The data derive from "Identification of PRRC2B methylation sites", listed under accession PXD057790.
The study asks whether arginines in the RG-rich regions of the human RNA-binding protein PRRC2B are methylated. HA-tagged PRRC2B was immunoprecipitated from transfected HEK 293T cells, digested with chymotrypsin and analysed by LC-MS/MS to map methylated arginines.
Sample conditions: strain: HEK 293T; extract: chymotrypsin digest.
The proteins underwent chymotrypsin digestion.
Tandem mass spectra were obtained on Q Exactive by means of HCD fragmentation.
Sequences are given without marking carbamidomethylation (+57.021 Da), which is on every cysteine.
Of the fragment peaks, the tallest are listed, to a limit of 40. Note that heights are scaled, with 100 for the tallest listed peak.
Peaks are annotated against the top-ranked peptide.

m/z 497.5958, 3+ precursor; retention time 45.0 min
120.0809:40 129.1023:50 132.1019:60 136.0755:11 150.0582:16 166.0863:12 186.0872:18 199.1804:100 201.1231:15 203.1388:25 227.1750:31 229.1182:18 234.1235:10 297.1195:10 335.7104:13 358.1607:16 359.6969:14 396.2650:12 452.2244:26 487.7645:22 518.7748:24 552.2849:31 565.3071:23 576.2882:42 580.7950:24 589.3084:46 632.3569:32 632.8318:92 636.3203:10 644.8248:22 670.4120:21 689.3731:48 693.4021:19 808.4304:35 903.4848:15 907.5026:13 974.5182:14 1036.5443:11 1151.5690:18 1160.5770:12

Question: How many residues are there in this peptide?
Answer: 13 residues long.

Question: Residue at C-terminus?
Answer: Leucine or isoleucine, symbol L/I.

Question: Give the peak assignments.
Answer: 132.1019 [y1 +L], 203.1388 [y2 +A], 903.4848 [b7], 974.5182 [b8 +A], 487.7645 [b8++], 552.2849 [b9++ +E], 1160.5770 [b10 +G], 580.7950 [b10++], 644.8248 [b11++ +Q], 120.0809 [F immonium]

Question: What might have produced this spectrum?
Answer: KLRGWFDAEGQAL
Reliability: 99%
Other candidates: none found
Likely also present: ILIDEVDKIGRGY (3+, m/z 497.61): 227.1750 [b2], 452.2244 [y4], 565.3071 [y5], 693.4021 [y6], 808.4304 [y7], 907.5026 [y8], 1036.5443 [y9], 1151.5690 [y10]